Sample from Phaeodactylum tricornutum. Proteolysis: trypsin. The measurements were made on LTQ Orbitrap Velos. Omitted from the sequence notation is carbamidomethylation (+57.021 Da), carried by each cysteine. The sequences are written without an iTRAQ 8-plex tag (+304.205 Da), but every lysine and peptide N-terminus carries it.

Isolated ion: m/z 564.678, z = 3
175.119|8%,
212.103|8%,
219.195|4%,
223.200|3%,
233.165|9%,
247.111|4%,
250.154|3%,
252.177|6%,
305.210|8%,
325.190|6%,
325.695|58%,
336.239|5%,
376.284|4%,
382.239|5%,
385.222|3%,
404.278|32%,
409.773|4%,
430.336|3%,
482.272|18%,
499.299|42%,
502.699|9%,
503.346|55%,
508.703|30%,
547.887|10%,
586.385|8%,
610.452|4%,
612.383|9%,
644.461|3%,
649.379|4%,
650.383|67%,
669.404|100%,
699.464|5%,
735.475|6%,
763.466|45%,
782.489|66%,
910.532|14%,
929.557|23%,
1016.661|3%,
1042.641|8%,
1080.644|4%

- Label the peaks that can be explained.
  {"y1 +R": 175.119, "y4 +PNI": 499.299, "y4^2+": 250.154, "y5 +L": 612.383, "y6 +G": 669.404, "y7 +L": 782.489, "y8 +F": 929.557, "y9 +L": 1042.641, "b1 +V": 404.278, "b2 +V": 503.346, "b3 +M(ox)": 650.383, "b4 +L": 763.466, "b5 +F": 910.532, "b7 +LG": 1080.644, "y3-NH3": 385.222, "y4-NH3": 482.272, "b3-CH4SO": 586.385, "a1": 376.284, "a4": 735.475, "internal-PN": 212.103, "internal-VM(ox)": 247.111, "internal-LPN": 325.190, "whole tag": 305.210}

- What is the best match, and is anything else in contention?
  VVM(ox)LFLGLPNIR
Confidence: 99%

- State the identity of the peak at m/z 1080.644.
  At m/z 1080.644: b7, corresponding to the first 7 residues (VVMLFLG), charge 1+.